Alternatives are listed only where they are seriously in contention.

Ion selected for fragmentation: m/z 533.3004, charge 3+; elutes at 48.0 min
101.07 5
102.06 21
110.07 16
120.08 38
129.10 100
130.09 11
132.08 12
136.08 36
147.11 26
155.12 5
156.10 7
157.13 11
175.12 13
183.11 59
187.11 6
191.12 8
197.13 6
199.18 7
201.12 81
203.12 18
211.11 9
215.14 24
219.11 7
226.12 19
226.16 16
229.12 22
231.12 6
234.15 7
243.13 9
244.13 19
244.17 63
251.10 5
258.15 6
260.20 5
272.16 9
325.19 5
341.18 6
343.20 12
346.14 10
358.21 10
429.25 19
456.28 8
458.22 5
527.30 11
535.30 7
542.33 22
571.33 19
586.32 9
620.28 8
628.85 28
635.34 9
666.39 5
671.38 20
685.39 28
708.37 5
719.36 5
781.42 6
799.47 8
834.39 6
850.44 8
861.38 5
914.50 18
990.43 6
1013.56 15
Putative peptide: EVIDKVDKEIANPK - confident, 99%
Mods: none
Calculated mass: 1596.8723 Da
Bonds covered: 12 of 13
From protein: ATP synthase subunit 4 (ATP4, Q59ZE0)
Location: 200-213
Taxon: Candida albicans
Order not shown by the fragments: E1-V2
Assignments: 147.11 = y1; 244.17 = y2; 358.21 = y3; 429.25 = y4; 542.33 = y5; 671.38 = y6; 799.47 = y7; 914.50 = y8; 1013.56 = y9; 571.33 = y10++; 628.85 = y11++; 685.39 = y12++; 229.12 = b2; 129.10 = y1-H2O; 130.09 = y1-NH3; 226.16 = y2-H2O; 341.18 = y3-NH3; 211.11 = b2-H2O; 666.39 = b6-H2O; 781.42 = b7-H2O; 102.06 = a1; 201.12 = a2; 527.30 = precursor-H2O+++; 215.14 = EI-CO internal; 243.13 = EI internal; 244.13 = DK internal; 258.15 = KE internal; 343.20 = DKV internal; 456.28 = VIDK internal

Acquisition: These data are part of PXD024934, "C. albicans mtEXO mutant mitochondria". organism=Candida albicans. Recorded for this sample: material: isolated mitochondria; extract: FASP trypsin digest. Proteins were proteolysed with trypsin. Mass spectrometer: LTQ Orbitrap Elite. Fragmentation method: HCD.